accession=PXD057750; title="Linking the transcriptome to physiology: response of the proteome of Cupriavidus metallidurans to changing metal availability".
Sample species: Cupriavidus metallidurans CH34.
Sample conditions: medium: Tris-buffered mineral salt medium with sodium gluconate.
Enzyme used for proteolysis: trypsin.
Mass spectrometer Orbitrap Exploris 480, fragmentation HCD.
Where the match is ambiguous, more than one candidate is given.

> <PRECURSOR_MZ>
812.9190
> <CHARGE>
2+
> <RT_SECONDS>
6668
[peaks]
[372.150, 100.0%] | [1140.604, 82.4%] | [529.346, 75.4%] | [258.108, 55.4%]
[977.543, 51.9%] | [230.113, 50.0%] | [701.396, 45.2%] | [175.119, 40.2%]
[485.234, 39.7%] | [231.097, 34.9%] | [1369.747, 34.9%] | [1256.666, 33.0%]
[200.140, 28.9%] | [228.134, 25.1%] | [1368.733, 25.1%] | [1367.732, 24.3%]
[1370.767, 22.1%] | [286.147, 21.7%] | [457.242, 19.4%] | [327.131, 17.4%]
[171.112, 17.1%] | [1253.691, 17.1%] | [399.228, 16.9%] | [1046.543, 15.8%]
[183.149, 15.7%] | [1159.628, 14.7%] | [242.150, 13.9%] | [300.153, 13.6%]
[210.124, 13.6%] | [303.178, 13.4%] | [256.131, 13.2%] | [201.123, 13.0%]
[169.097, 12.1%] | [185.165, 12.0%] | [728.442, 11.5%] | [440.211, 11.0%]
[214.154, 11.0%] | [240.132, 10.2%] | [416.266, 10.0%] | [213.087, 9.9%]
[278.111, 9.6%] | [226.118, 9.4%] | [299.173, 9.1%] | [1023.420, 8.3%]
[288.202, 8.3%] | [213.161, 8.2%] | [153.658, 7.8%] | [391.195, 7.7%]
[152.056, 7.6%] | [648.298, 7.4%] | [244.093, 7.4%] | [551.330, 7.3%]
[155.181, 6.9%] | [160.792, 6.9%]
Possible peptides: {"(+57.02)-AENIYYIGDLIQR": 0.70}
Assignments:
175.119  y1
303.178  y2
416.266  y3
529.346  y4
701.396  y6
977.543  y8
1140.604  y9
1253.691  y10
1367.732  y11
258.108  b2
372.150  b3
485.234  b4
648.298  b5
230.113  a2
457.242  a4
171.112  IG internal
200.140  NI-CO internal
214.154  IQ-CO internal
228.134  NI internal
242.150  IQ internal
244.093  EN internal
327.131  YY internal
391.195  NIY internal
1368.733  y11 iso1
1369.747  y11 iso2